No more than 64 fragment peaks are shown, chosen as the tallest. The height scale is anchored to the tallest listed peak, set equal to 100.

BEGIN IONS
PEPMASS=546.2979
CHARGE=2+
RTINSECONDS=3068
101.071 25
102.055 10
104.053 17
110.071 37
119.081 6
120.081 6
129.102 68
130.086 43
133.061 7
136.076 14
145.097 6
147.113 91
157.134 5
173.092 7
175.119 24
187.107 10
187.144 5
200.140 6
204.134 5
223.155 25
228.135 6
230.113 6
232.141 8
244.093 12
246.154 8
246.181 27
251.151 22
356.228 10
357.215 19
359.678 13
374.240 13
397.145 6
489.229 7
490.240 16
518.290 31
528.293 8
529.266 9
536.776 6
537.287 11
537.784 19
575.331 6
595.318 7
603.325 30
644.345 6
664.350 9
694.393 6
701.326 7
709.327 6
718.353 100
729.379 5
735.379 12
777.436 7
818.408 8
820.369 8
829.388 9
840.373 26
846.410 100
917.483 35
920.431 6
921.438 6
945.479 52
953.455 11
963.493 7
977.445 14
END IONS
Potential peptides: {"REGFLDQVK": "confident"}
Elemental formula: C48H78N14O15
Theoretical neutral mass: 1090.5771 Da
Precursor mass error: +3.8 ppm
Share of listed intensity explained: 63%
Bonds covered: 5 of 8
Observed mass: 1090.581 Da
Order not shown by the fragments: R1-F4
Annotated peaks:
* 101.071 = immonium Q
* 102.055 = immonium E
* 120.081 = immonium F
* 129.102 = y1-H2O
* 130.086 = y1-NH3
* 147.113 = y1
* 200.140 = internal-QV-CO
* 228.135 = internal-QV
* 244.093 = internal-DQ
* 246.181 = y2
* 356.228 = y3-H2O
* 357.215 = y3-NH3
* 359.678 = b6++
* 374.240 = y3
* 490.240 = b4
* 537.287 = precursor-H2O++
* 537.784 = precursor-NH3++
* 575.331 = a5
* 603.325 = b5
* 701.326 = b6-NH3
* 718.353 = b6
* 829.388 = b7-NH3
* 846.410 = b7
* 917.483 = a8
* 945.479 = b8

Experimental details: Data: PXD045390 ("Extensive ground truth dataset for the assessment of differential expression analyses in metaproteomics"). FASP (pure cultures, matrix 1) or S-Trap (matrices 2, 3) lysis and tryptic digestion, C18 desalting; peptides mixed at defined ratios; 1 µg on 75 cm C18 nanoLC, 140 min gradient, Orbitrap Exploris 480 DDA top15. The digestion used trypsin. Fragmentation was carried out by HCD, with Orbitrap Exploris 480 as the instrument.